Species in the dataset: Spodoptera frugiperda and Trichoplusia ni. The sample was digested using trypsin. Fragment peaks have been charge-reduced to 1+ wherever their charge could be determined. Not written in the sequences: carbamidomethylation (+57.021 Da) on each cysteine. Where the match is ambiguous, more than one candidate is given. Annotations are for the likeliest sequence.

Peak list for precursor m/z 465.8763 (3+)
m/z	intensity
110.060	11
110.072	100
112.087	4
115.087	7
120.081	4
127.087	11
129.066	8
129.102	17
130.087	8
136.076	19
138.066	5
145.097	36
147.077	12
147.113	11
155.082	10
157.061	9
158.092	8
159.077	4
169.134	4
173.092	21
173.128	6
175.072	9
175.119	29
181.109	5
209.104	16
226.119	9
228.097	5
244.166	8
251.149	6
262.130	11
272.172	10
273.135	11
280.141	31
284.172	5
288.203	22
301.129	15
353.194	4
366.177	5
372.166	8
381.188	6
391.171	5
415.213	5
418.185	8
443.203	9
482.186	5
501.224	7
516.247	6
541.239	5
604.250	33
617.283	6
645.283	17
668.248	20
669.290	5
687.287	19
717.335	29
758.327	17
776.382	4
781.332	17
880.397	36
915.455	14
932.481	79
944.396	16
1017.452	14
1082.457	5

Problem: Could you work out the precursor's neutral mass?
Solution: Subtract 1.00728 from the m/z and multiply the result by 3: 1394.607 Da.

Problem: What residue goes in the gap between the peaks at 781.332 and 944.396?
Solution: Measured gap 163.064 versus residue mass 163.063: a match to tyrosine (Y).

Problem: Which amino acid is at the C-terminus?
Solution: Arginine, written R.

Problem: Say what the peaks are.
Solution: 175.119 -> y1 +R | 482.186 -> y3 +M(ox)C | 668.248 -> y5 +GE | 781.332 -> y6 +I | 391.171 -> y6²⁺ | 944.396 -> y7 +Y | 173.092 -> b2 +AT | 158.092 -> y1-NH3 | 418.185 -> y3-CH4SO | 604.250 -> y5-CH4SO | 717.335 -> y6-CH4SO | 880.397 -> y7-CH4SO | 1017.452 -> y8-CH4SO | 155.082 -> b2-H2O | 226.119 -> b3-H2O | 145.097 -> a2 | 280.141 -> int AAH | 372.166 -> int AHY | 381.188 -> int TAAH | 443.203 -> int AAHY | 110.072 -> imm H | 112.087 -> imm R-NH3 | 136.076 -> imm Y

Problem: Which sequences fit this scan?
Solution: ATAAHYIGEM(ox)CR
Confidence: high, 99%

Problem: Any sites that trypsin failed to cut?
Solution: No.

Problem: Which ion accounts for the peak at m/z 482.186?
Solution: The ion y3 accounts for m/z 482.186: the last 3 residues (MCR), charge 1+.